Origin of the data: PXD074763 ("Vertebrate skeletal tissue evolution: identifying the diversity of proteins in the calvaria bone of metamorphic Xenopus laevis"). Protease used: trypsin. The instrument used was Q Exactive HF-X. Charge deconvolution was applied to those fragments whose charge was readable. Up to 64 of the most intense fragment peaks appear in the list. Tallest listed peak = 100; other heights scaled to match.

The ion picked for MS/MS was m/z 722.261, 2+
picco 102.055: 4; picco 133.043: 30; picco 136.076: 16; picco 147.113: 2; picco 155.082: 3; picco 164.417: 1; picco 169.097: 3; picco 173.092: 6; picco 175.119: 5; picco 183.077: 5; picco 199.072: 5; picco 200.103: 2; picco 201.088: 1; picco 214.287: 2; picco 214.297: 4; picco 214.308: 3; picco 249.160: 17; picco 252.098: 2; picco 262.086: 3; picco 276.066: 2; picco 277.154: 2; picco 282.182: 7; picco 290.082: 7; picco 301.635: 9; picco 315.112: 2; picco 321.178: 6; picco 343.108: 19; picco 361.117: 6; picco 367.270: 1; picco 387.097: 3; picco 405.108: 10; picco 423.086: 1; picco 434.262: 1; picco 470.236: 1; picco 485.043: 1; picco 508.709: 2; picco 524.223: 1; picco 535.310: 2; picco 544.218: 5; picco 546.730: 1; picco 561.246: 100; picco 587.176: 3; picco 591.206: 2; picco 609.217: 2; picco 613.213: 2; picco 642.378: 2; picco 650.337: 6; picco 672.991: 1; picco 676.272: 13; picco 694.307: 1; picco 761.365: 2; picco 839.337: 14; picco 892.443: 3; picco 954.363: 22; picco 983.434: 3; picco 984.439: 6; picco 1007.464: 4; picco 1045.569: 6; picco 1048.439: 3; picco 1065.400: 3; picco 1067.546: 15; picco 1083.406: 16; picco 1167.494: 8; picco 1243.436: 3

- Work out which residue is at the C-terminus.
  R = arginine.

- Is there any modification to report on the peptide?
  Yes, carbamidomethylation on C3 and carbamidomethylation on C9.

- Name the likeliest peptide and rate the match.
  EAC[+57.0215]EDYDPC[+57.0215]ER
Est. probability: 99%

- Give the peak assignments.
  y1 = 175.119, y4 = 561.246, y5 = 676.272, y6 = 839.337, y7 = 954.363, y8 = 1083.406, y9 = 1243.436, b2 = 201.088, b3 = 361.117, y4-NH3 = 544.218, y8-H2O = 1065.400, y9-H2O^2 = 613.213, b2-H2O = 183.077, b3-H2O = 343.108, b5-H2O = 587.176, a1 = 102.055, a2 = 173.092, int(C[+57.0215]E-CO) = 262.086, int(C[+57.0215]E) = 290.082, int(C[+57.0215]ED-H2O) = 387.097, int(C[+57.0215]ED) = 405.108, imm. C(cam) = 133.043, imm. Y = 136.076